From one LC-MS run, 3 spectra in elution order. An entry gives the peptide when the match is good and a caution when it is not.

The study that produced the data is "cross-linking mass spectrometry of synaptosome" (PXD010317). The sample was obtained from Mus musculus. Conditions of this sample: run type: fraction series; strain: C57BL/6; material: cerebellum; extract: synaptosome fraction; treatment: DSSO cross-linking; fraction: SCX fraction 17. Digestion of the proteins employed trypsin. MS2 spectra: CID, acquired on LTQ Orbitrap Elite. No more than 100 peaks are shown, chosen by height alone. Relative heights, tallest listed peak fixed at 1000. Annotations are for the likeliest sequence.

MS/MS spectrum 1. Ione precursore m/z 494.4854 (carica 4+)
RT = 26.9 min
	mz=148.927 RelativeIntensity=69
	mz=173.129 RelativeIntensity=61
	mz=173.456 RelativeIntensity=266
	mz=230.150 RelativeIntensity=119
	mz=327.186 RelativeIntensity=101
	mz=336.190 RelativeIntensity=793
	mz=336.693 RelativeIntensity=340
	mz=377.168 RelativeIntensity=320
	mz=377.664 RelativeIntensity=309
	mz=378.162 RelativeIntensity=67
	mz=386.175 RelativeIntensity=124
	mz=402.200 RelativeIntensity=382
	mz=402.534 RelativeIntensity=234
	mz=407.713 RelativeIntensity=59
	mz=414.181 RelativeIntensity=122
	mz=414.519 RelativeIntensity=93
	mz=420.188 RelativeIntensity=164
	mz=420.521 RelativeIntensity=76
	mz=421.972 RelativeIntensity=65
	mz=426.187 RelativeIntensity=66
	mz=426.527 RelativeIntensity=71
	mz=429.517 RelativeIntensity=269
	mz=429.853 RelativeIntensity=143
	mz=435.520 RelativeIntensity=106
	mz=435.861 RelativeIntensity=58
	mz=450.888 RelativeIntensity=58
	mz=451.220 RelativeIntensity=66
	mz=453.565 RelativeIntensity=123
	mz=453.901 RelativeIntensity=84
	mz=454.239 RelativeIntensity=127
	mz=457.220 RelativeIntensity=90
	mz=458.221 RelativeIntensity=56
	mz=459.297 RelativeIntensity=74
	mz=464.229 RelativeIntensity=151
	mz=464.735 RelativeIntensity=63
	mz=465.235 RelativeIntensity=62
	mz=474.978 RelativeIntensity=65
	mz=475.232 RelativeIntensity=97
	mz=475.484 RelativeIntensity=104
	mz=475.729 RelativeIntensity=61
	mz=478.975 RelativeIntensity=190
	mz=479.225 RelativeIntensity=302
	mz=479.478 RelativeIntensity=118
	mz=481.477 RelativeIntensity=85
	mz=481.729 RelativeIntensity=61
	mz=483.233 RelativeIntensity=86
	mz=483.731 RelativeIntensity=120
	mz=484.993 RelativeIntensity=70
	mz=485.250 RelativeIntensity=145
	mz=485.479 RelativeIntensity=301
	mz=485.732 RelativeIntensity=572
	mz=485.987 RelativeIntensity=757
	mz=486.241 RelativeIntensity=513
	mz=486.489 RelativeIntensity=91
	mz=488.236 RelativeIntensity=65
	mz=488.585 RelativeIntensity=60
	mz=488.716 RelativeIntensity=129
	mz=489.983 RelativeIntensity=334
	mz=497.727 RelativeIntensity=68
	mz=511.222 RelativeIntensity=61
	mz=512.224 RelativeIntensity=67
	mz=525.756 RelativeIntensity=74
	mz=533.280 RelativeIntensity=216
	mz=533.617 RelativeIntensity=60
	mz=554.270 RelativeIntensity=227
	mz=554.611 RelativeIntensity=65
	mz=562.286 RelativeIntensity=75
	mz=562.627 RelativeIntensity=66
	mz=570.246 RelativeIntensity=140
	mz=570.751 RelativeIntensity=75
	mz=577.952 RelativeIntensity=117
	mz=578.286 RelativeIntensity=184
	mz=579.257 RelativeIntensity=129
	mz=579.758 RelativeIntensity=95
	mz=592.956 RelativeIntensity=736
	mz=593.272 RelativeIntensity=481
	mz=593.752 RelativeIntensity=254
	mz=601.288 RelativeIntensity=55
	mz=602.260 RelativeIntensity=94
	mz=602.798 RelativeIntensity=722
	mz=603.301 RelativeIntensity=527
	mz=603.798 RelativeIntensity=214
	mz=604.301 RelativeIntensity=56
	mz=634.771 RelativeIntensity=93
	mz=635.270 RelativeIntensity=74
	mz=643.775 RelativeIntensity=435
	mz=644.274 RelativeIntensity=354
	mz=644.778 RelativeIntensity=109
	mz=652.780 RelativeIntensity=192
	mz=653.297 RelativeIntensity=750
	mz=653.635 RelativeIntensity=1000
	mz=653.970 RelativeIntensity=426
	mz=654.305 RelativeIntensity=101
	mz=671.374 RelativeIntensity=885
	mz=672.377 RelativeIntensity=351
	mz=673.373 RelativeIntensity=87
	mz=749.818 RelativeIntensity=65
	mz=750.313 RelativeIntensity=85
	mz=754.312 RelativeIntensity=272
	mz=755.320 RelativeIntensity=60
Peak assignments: y4 (459.297), y4(2+) (230.150), y6 +PD (671.374), y6(2+) (336.190), y9(2+) +S[Formyl]YT (525.756), y10(2+) +G (554.270), y11(2+) +P (602.798), y11(3+) (402.200), y13(3+) +QD (483.233), y16(3+) +AGR (577.952), b7(2+) (386.175), b11(2+) (602.260), b12(2+) +T (652.780), y6-18(2+) (327.186), b5-17 (511.222), b7-17 (754.312), b7-18(2+) (377.168), b7-17(2+) (377.664), b8-17(2+) (426.187), b11-17(2+) (593.752), b12-18(2+) (643.775), b14-18(2+) (749.818), b14-17(2+) (750.313), precursor-18(4+) (489.983), int. GRQD (457.220), y6(2+) 13C (336.693), b7-17(2+) 13C (378.162), y11(3+) 13C (402.534), int. GRQD 13C (458.221), y16(3+) 13C (578.286), y11(2+) 13C (603.301), y11(2+) 13C2 (603.798), y11(2+) 13C3 (604.301), b12-18(2+) 13C (644.274), b12-18(2+) 13C2 (644.778), y6 13C (672.377), b7-17 13C (755.320)
Peptide: QDAGRQDPGS[Formyl]YTPDSKPK - leaning; QDAGRQDPGSYT[Formyl]PDSKPK - doubtful
Measured neutral mass: 1973.912 Da

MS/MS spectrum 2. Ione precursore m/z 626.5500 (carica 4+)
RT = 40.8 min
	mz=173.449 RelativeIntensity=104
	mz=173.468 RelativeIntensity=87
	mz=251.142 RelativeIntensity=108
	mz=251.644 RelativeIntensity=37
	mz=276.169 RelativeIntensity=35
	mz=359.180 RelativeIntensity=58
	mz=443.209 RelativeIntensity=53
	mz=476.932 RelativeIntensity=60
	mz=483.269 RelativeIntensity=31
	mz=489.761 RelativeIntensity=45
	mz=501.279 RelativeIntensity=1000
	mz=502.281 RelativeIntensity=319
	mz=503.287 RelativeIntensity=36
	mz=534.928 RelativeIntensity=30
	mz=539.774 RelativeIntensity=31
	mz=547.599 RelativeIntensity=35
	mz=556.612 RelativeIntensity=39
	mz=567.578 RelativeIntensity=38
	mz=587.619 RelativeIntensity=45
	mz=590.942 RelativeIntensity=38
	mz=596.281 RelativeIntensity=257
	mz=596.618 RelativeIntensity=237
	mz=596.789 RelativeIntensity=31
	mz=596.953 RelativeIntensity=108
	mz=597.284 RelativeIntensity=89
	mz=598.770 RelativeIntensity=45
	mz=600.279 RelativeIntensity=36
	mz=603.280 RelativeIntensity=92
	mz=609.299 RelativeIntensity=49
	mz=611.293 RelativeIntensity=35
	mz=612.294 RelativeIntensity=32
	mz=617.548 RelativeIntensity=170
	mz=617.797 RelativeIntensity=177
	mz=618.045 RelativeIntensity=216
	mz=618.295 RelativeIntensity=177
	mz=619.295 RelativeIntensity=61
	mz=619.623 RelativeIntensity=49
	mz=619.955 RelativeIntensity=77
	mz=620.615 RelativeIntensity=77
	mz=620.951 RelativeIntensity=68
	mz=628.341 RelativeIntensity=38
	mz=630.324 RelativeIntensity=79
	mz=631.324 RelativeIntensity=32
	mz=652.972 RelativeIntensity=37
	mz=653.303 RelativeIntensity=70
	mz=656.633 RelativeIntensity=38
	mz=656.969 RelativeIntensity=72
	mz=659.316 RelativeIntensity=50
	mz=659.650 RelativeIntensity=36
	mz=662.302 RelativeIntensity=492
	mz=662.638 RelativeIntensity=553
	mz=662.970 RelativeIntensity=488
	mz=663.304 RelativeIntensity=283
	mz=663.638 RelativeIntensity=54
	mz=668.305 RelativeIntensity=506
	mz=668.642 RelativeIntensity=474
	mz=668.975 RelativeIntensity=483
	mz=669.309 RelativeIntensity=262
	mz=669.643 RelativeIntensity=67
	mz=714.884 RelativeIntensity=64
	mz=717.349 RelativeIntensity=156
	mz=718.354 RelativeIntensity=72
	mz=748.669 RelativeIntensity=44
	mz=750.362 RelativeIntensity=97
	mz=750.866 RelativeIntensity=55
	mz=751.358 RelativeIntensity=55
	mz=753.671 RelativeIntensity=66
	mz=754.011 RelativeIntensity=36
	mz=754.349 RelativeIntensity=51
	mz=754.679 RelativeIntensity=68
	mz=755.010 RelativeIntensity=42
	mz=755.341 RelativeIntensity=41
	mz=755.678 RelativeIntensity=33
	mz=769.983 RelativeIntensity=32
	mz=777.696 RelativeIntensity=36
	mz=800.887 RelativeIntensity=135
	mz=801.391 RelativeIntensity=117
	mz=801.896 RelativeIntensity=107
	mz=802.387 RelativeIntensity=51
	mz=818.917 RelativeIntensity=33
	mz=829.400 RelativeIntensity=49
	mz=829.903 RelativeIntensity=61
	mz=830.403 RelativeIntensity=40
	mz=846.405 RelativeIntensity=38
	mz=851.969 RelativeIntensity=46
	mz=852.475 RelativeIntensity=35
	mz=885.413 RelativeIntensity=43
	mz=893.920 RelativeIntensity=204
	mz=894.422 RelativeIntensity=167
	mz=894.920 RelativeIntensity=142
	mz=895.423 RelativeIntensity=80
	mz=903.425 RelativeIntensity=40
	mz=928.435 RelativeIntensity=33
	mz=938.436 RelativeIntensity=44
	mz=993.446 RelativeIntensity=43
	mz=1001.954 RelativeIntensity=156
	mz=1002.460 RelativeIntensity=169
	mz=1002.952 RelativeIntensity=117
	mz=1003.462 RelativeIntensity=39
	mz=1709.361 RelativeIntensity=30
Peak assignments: y2 +TR (276.169), y4 +PQ (501.279), y4(2+) (251.142), y5 +E (630.324), y6 +S (717.349), y6(2+) (359.180), y7 +E (846.405), y8 +G (903.425), b14(2+) (750.362), b15(2+) +T (800.887), b16(2+) +G (829.400), b17(2+) +E (893.920), b17(3+) (596.281), b19(2+) +SE (1001.954), b19(3+) (668.305), y4-18 (483.269), y8-18 (885.413), y8-18(2+) (443.209), b18-18(2+) (928.435), b19-17(2+) (993.446), y4(2+) 13C (251.644), y4 13C (502.281), y4 13C2 (503.287), b17(3+) 13C (596.618), b17(3+) 13C2 (596.953), b17(3+) 13C3 (597.284), y5 13C (631.324), b19(3+) 13C (668.642), b19(3+) 13C2 (668.975), b19(3+) 13C3 (669.309), y6 13C (718.354), b14(2+) 13C (750.866), b15(2+) 13C (801.391), b15(2+) 13C2 (801.896), b16(2+) 13C (829.903), b16(2+) 13C2 (830.403), b17(2+) 13C (894.422), b17(2+) 13C2 (894.920), b17(2+) 13C3 (895.423), b19(2+) 13C (1002.460)
Peptide: IISSHGC[Carbamidomethyl]KVDN[Deamidated]SSLTGESEPQTR - leaning
Measured neutral mass: 2502.171 Da

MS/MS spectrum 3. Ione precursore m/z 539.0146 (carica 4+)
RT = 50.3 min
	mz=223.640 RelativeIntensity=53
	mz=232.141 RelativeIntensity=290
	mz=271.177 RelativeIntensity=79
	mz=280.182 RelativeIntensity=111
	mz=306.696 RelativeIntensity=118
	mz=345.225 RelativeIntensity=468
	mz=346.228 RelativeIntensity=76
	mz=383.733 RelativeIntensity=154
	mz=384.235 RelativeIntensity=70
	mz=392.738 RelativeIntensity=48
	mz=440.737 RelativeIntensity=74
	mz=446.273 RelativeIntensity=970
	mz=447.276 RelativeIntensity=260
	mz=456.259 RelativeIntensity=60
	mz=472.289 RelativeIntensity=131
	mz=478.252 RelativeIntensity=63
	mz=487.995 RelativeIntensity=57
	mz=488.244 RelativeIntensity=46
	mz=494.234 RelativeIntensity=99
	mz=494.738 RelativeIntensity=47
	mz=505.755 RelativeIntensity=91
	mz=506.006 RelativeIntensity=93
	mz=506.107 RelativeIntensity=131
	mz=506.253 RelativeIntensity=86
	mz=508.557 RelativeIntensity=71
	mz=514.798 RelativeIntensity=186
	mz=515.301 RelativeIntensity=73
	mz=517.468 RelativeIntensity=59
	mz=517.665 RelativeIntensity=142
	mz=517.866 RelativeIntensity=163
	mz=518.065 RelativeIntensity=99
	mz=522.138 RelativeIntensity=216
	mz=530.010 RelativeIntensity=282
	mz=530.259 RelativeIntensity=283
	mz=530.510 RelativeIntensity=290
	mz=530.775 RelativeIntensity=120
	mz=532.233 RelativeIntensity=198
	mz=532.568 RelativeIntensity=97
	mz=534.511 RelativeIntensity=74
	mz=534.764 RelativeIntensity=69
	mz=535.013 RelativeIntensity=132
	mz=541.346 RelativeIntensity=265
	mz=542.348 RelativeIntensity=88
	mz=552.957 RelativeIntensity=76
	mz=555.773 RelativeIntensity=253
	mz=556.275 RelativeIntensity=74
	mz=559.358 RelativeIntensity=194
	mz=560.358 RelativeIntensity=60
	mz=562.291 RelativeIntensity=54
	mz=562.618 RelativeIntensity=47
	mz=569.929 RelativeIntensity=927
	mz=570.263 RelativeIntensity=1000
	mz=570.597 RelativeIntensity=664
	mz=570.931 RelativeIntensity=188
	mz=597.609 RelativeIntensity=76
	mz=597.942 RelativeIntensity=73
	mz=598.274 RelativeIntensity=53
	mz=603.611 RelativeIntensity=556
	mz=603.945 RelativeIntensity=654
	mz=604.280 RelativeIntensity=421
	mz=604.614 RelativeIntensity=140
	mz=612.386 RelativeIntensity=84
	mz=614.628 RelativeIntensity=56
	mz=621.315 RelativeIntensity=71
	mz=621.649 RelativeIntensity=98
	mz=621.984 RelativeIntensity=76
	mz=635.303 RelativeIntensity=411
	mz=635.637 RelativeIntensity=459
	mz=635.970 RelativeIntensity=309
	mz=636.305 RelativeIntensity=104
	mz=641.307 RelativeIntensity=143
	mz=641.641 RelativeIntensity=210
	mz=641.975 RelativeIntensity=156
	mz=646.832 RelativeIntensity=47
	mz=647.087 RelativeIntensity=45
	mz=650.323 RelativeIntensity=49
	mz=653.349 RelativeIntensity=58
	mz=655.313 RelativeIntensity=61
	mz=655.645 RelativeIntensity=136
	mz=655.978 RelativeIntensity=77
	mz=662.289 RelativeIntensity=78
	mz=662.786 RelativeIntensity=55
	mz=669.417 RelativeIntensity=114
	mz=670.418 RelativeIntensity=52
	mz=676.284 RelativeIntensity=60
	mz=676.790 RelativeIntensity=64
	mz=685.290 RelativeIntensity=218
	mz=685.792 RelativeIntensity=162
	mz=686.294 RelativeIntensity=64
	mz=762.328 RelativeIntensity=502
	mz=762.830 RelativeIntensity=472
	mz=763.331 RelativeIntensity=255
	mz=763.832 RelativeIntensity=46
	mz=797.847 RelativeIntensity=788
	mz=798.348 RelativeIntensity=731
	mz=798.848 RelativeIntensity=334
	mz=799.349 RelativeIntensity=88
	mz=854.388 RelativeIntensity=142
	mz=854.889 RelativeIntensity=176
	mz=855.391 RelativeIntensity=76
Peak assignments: y2 +GR (232.141), y3 +L (345.225), y4 +T (446.273), y4(2+) (223.640), y5 +L (559.358), y5(2+) (280.182), y8(2+) +PGA (392.738), b7 (641.307), b14(2+) (685.290), b16(2+) +PG (762.328), b16(3+) (508.557), b17(2+) +A (797.847), b17(3+) (532.233), b18(2+) +L (854.388), b18(3+) (569.929), b19(3+) +T (603.611), y5-18 (541.346), y5-18(2+) (271.177), y6-18 (612.386), y6-18(2+) (306.696), y8-18(2+) (383.733), b14-18(2+) (676.284), precursor-18(4+) (534.511), y3 13C (346.228), y8-18(2+) 13C (384.235), y4 13C (447.276), b17(3+) 13C (532.568), precursor-18(4+) 13C (534.764), precursor-18(4+) 13C2 (535.013), y5-18 13C (542.348), y5 13C (560.358), b18(3+) 13C (570.263), b18(3+) 13C2 (570.597), b18(3+) 13C3 (570.931), b19(3+) 13C (603.945), b19(3+) 13C2 (604.280), b19(3+) 13C3 (604.614), b14-18(2+) 13C (676.790), b14(2+) 13C (685.792), b14(2+) 13C2 (686.294), b16(2+) 13C (762.830), b16(2+) 13C2 (763.331), b16(2+) 13C3 (763.832), b17(2+) 13C (798.348), b17(2+) 13C2 (798.848), b17(2+) 13C3 (799.349), b18(2+) 13C (854.889), b18(2+) 13C2 (855.391)
Peptide: DASPGRGSHS[Formyl]QSSSPGALTLGR - doubtful; DASPGRGSHSQS[Formyl]SSPGALTLGR - doubtful; DASPGRGSHSQSS[Formyl]SPGALTLGR - doubtful; DASPGRGSHSQSSS[Formyl]PGALTLGR - doubtful
Measured neutral mass: 2152.029 Da